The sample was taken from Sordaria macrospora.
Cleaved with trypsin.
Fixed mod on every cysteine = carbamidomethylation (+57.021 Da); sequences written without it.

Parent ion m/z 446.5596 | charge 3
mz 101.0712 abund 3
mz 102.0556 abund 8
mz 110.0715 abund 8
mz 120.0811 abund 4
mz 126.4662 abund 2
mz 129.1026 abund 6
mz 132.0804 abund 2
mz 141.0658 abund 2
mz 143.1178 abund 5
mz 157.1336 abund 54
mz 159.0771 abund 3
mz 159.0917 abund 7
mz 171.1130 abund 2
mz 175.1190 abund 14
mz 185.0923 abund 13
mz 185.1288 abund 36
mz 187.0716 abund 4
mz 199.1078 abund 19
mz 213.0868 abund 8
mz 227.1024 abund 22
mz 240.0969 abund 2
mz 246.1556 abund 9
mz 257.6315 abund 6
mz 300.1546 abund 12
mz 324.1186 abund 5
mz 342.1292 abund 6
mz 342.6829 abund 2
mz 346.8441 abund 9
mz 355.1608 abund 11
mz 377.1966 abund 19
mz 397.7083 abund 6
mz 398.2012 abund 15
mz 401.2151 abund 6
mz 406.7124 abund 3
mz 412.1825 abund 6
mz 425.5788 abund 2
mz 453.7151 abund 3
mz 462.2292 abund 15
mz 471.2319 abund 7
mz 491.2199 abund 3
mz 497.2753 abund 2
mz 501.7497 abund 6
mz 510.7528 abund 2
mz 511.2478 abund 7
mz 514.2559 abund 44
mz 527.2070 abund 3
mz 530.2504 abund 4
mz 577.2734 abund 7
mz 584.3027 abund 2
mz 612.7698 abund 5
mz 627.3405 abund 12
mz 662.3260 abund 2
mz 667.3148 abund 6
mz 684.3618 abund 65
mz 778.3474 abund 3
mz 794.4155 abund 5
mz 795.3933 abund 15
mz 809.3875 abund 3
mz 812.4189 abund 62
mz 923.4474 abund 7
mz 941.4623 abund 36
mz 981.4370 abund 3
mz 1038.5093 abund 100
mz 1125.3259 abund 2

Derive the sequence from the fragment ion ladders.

Precursor (3+) at m/z 446.5596: neutral mass 1336.657 Da.

y ladder as read from the C-terminus, with water plus a proton (19.018) as the base:
y1 175.1190: +156.1012 = R
y2 246.1556: +71.0366 = A
y3 377.1966: +131.0410 = M
y4 514.2559: +137.0593 = H
y5 627.3405: +113.0846 = L/I
y6 684.3618: +57.0213 = G
y7 812.4189: +128.0571 = Q
y8 941.4623: +129.0434 = E
y9 1038.5093: +97.0470 = P
Delta (MH+ - last y): 299.15 = a mass that would fit L/I + W

b series, read from the N-terminus, starting from a proton (1.007):
b2 185.1288: +184.1215 = a mass that would fit A + L/I
b3 300.1546: +115.0258 = D

That gives [184.1215 Da]DPEQGLHMAR; these steps do not settle the rest. I and L are not distinguished.

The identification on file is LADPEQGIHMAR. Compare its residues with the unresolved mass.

184.1215 = LA (calculated 184.121)
Whole peptide: calculated 1336.656 Da, measured 1336.657.

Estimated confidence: 0.99
Peak annotations: 101.07 (Q immonium) | 102.06 (E immonium) | 110.07 (H immonium) | 143.12 (internal GI-CO) | 157.13 (a(2)) | 159.08 (internal AD-CO) | 171.11 (internal GI) | 175.12 (y(1)) | 185.09 (internal DP-CO) | 185.13 (b(2)) | 187.07 (internal AD) | 199.11 (internal PE-CO) | 213.09 (internal DP) | 227.10 (internal PE) | 246.16 (y(2)) | 257.63 (y(4)(2+)) | 300.15 (b(3)) | 324.12 (internal DPE-H2O) | 342.13 (internal DPE) | 342.68 (y(6)(2+)) | 346.84 (y(9)(3+)) | 355.16 (internal PEQ) | 377.20 (y(3)) | 398.20 (y(7)-NH3(2+)) | 406.71 (y(7)(2+)) | 412.18 (internal PEQG) | 462.23 (y(8)-H2O(2+)) | 471.23 (y(8)(2+)) | 510.75 (y(9)-H2O(2+)) | 511.25 (y(9)-NH3(2+)) | 514.26 (y(4)) | 577.27 (y(10)(2+)) | 627.34 (y(5)) | 662.33 (internal PEQGIH) | 684.36 (y(6)) | 795.39 (y(7)-NH3) | 812.42 (y(7)) | 923.45 (y(8)-H2O) | 941.46 (y(8)) | 1038.51 (y(9))